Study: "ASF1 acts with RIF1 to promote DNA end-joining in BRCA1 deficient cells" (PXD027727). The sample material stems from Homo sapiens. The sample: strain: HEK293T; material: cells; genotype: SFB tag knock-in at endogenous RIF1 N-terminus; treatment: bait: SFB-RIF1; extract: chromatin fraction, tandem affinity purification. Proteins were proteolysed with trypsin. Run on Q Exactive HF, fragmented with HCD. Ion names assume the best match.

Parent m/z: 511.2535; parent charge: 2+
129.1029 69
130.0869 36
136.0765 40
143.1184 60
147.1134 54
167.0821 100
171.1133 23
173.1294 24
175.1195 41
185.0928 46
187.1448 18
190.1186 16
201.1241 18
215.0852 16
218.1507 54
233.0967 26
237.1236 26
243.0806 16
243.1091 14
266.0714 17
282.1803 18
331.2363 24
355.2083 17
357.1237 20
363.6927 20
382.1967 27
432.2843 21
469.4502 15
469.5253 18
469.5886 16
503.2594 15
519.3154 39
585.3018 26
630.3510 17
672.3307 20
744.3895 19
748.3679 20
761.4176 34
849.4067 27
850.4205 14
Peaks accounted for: 147.1134 y1 | 218.1507 y2 | 331.2363 y3 | 432.2843 y4 | 519.3154 y5 | 761.4176 y7 | 129.1029 y1-H2O | 130.0869 y1-NH3 | 201.1241 y2-NH3 | 630.3510 y6-NH3 | 744.3895 y7-NH3 | 243.0806 b2-H2O | 357.1237 b3-H2O | 233.0967 a2
Peptide: EMNQSTLAK
How sure: 99%
Monoisotopic mass: 1020.4910 Da
Precursor mass error: +1.4 ppm
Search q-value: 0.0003
Protein match: DNA-binding protein SATB2 (SATB2, Q9UPW6)
Taxon: Homo sapiens
Residues the ladder does not order: E1-M2, N3-Q4